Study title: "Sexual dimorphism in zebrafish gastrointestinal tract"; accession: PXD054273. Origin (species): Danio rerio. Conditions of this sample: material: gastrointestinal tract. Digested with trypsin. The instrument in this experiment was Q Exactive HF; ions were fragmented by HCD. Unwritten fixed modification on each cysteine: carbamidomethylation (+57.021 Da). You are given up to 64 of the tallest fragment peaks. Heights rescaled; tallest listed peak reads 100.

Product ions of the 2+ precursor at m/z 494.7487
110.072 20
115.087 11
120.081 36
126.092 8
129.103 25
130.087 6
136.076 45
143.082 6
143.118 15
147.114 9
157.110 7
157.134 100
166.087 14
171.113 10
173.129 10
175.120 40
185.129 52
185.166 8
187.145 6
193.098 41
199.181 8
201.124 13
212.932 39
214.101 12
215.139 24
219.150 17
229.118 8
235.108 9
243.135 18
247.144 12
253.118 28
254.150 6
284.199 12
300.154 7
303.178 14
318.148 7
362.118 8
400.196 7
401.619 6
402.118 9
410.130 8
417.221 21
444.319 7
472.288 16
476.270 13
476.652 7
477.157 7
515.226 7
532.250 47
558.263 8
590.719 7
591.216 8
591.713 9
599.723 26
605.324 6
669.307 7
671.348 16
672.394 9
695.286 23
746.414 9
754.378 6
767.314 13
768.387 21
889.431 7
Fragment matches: imm. Y (136.076) | a2 (143.118) | y1-H2O (157.110) | b2 (171.113) | y1 (175.120) | b3-CH4SO (254.150) | b3 (318.148) | y4 (558.263) | y5 (671.348) | y7 (889.431)
Plausible peptides:
- VAM[+15.9949]LYYGR, probability 0.90
Elemental formula: C45H69N11O12S; Calculated mass: 987.4848 Da; Mass error: -2.0 ppm; Bond coverage: 5 of 7; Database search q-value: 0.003; Source protein: ABC-type antigen peptide transporter (tap2a, Q801W2); Measured neutral mass: 987.483 Da; Stretches of unproven order: Y5-G7